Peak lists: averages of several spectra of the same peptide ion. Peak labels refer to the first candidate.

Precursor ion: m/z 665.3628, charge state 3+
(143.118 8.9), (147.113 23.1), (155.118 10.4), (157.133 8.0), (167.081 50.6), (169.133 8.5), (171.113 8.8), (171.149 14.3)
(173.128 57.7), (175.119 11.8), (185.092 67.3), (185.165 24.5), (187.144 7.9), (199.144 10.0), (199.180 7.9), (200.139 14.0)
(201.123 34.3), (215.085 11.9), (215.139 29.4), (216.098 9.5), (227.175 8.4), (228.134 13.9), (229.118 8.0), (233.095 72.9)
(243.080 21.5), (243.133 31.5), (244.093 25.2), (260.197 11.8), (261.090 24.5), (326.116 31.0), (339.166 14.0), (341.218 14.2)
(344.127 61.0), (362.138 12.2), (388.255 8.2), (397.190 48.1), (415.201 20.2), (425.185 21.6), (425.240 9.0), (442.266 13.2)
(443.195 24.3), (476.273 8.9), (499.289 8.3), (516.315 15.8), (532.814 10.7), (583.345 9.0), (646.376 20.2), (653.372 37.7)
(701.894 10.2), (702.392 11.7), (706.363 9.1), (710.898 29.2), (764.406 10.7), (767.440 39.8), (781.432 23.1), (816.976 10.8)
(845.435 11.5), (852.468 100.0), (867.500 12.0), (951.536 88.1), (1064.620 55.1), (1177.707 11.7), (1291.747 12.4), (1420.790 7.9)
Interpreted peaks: 143.118 -> internal VA-CO, 147.113 -> y1+, 171.113 -> internal VA, 173.128 -> internal TV-CO, 199.180 -> internal LL-CO, 200.139 -> internal NL-CO, 201.123 -> internal TV, 215.139 -> internal IE-CO, 216.098 -> internal EN-CO, 227.175 -> internal LL, 228.134 -> internal NL, 233.095 -> a2+, 243.080 -> b2-H2O+, 243.133 -> internal IE, 244.093 -> internal EN, 260.197 -> y2+, 261.090 -> b2+, 341.218 -> internal NLL, 344.127 -> b3-H2O+, 362.138 -> b3+, 388.255 -> y3+, 443.195 -> b4-H2O+, 476.273 -> y8++, 499.289 -> y4-NH3+, 516.315 -> y4+, 532.814 -> y9++, 646.376 -> y11++, 653.372 -> y5+, 701.894 -> y12-H2O++, 702.392 -> y12-NH3++, 710.898 -> y12++, 764.406 -> y6-NH3+, 767.440 -> y13++, 781.432 -> y6+, 816.976 -> y14++, 852.468 -> y7+, 867.500 -> y15++, 951.536 -> y8+, 1064.620 -> y9+, 1177.707 -> y10+, 1291.747 -> y11+, 1420.790 -> y12+
Matches:
#1 EMTVIENLLVAQHQQLK (99%)
Modifications: none
Bonds covered: 15 of 16
Protein match: High-affinity branched-chain amino acid transport ATP-binding protein LivG (livG, P0A9S7)

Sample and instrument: The sample originates from Escherichia coli. For these spectra the fragmentation method was HCD.